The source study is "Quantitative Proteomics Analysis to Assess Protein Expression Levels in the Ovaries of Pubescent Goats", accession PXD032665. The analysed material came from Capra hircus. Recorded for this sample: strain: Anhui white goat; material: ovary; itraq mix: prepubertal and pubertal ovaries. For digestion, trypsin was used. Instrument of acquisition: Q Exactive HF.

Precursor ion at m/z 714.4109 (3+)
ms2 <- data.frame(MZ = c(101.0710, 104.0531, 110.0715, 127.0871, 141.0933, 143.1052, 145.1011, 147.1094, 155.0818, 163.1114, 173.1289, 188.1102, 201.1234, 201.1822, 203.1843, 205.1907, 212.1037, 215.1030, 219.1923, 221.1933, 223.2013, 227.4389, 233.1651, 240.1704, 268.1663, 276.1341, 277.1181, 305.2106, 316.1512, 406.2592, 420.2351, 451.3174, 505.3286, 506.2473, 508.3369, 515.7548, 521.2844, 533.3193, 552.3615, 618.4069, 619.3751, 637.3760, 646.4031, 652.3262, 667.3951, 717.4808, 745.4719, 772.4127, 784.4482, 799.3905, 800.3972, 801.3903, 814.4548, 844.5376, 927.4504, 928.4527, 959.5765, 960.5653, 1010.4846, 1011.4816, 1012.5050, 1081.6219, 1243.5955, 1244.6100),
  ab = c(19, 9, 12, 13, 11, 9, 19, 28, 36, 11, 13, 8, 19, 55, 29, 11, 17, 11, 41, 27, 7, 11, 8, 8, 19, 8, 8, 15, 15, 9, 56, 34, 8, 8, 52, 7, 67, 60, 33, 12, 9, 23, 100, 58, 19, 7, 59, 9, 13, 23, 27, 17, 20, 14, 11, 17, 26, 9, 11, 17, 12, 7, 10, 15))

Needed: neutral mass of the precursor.
Mass (neutral) 2140.211 Da, computed as (m/z − 1.00728) × 3.

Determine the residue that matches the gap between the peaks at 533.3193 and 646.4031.
Gap of 113.0838 observed, consistent with residue mass 113.0841 for leucine or isoleucine (L/I).

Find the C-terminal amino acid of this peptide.
That is lysine (K).

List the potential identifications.
1. [iTRAQ8plex]-DLLVVDTPGLFDTK[iTRAQ8plex], probability 99%

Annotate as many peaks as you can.
305.2106 = cleaved tag | 420.2351 = b1 | 451.3174 = y1 | 505.3286 = a2 | 533.3193 = b2 | 552.3615 = y2 | 618.4069 = a3 | 646.4031 = b3 | 667.3951 = y3 | 717.4808 = a4 | 745.4719 = b4 | 814.4548 = y4 | 844.5376 = b5 | 1081.6219 = y7
Probably co-isolated: [iTRAQ8plex]-TDMFQTVDLFEGK[iTRAQ8plex] (3+), giving 508.3369 = y2 | 521.2844 = b2 | 637.3760 = y3 | 652.3262 = b3 | 784.4482 = y4 | 799.3905 = b4 | 927.4504 = b5